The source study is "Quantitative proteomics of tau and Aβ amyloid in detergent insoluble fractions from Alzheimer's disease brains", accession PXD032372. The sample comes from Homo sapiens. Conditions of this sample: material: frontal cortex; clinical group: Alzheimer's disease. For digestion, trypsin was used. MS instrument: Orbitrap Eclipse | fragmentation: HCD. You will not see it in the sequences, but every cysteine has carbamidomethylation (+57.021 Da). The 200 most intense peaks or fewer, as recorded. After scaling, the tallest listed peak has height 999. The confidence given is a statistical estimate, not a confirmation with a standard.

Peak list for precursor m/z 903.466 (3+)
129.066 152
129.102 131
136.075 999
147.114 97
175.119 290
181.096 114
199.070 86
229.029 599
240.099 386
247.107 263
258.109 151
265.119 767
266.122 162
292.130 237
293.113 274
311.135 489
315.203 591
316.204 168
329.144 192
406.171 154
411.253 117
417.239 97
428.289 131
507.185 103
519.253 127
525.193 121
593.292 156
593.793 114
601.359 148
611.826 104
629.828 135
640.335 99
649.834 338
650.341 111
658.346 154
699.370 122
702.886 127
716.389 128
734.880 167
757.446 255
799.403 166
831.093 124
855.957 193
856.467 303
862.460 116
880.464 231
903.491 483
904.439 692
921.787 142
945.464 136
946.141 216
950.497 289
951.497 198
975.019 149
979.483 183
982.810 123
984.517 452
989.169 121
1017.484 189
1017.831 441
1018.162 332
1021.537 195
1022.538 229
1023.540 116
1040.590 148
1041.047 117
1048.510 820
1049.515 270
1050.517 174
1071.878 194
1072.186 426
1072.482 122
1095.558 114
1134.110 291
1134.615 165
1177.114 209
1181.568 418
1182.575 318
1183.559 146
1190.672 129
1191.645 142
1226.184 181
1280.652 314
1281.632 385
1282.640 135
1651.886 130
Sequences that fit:
#1 YQNLKPIGSGAQ[Deamidated]GIVCAAYDAILER (tentative)
#2 YQNLKPIGSGAQGIVCAAYDAILER selected as M+1 (doubtful)
Deamidation and a 13C precursor both add about 1 Da.
Protein match: Mitogen-activated protein kinase 8 (MAPK8, P45983)
Position in protein: 26-50
Species: Homo sapiens
Measured neutral mass: 2707.376 Da
Assignments for the first candidate:
* 136.075 = immonium Y
* 175.119 = y1
* 258.109 = internal-GAQ[Deamidated]
* 292.130 = b2
* 406.171 = b3
* 417.239 = y3
* 519.253 = b4
* 601.359 = y5
* 629.828 = b12^2
* 649.834 = b13-NH3^2
* 650.341 = b13-NH3^2+i
* 658.346 = b13^2
* 699.370 = y6-NH3
* 716.389 = y6
* 950.497 = y8
* 951.497 = y8+i
* 984.517 = b9-NH3
* 1021.537 = y9
* 1022.538 = y9+i
* 1023.540 = y9+2i
* 1095.558 = y21^2
* 1181.568 = y10
* 1182.575 = y10+i
* 1280.652 = y11